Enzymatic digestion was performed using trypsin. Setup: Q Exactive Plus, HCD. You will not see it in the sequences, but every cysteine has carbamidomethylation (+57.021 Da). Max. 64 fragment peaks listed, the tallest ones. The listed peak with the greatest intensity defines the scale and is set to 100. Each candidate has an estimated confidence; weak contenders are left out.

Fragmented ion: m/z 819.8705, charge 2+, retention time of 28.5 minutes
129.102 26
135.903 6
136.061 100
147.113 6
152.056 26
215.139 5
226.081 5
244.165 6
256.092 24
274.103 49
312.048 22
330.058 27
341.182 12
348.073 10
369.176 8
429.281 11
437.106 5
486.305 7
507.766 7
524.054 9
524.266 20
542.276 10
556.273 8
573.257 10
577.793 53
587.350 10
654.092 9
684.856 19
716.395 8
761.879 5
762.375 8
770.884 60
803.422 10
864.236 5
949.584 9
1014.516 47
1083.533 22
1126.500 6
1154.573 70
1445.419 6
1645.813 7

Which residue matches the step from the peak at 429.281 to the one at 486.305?
The peaks are 57.024 apart, matching glycine (G) with residue mass 57.021.

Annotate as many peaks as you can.
147.11,y(1)
429.28,y(4)
486.31,y(5)
587.35,y(6)
716.40,y(7)
803.42,y(8)
1014.52,y(10)
507.77,y(10)++
274.10,b(3)
129.10,y(1)-H2O
1083.53,y(11)-H3PO4
542.28,y(11)-H3PO4++
1154.57,y(12)-H3PO4
577.79,y(12)-H3PO4++
684.86,y(14)-H3PO4++
256.09,b(3)-H2O
369.18,b(4)-H2O
770.88,p-H3PO4++
215.14,internal TL

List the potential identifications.
GDTLAS[+79.9663]PNSETGPGKK 99%

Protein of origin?
Rho GTPase-activating protein 25 (ARHGAP25, P42331), residues 528 to 543.

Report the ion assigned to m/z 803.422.
Assignment for m/z 803.422: y(8), i.e. the last 8 residues (SETGPGKK), charge 1+.